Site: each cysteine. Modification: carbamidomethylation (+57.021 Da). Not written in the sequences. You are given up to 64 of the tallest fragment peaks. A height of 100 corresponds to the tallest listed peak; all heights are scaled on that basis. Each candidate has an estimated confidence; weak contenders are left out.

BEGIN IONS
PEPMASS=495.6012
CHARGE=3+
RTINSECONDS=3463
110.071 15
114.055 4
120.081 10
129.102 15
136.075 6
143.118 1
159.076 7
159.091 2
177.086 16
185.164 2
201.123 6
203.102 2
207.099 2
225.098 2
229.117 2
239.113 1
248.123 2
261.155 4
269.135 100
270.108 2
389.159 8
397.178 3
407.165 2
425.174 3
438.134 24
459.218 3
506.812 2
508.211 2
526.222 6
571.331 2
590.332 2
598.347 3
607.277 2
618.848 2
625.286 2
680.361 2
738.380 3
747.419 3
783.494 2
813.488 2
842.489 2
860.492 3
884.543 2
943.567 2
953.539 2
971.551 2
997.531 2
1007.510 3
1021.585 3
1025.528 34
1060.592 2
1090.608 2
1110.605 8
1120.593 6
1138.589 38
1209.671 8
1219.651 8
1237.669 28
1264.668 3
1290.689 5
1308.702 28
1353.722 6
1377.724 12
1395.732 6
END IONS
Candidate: [+42.0106]-ASSHTVLMRLVASA - 0.99
Formula: C63H109N19O20S; Calculated monoisotopic mass: 1483.7817 Da; Error: +0.0 ppm; Explained intensity: 57%; From protein: 3'(2'),5'-bisphosphate nucleotidase 1 (Bpnt1, Q9Z0S1); Species: Mus musculus; Observed mass: 1483.782 Da; Residues the ladder does not order: S2-H4, M8-R9
Peak labels:
177.086: y2
248.123: y3
747.419: y7
860.492: y8
1060.592: y10
114.055: b1
425.174: b4
526.222: b5
625.286: b6
738.380: b7
1025.528: b9
1138.589: b10
1237.669: b11
1308.702: b12
1395.732: b13
159.076: y2-H2O
842.489: y8-H2O
590.332: y11-H2O^2
1353.722: y13-H2O
270.108: b3-H2O
407.165: b4-H2O
508.211: b5-H2O
607.277: b6-H2O
1007.510: b9-H2O
1120.593: b10-H2O
1219.651: b11-H2O
1290.689: b12-H2O
1377.724: b13-H2O
397.178: a4
1110.605: a10
1209.671: a11
201.123: int. TV
225.098: int. SH
239.113: int. HT
110.071: Imm-H

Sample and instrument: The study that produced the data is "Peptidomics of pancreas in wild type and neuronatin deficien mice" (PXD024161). Material from Mus musculus was analysed. Recorded for this sample: material: pancreas; extract: peptides, guanidine HCl extraction and solid phase extraction, reduced and alkylated. Digestion protocol: none (no protease). Acquired on Q Exactive.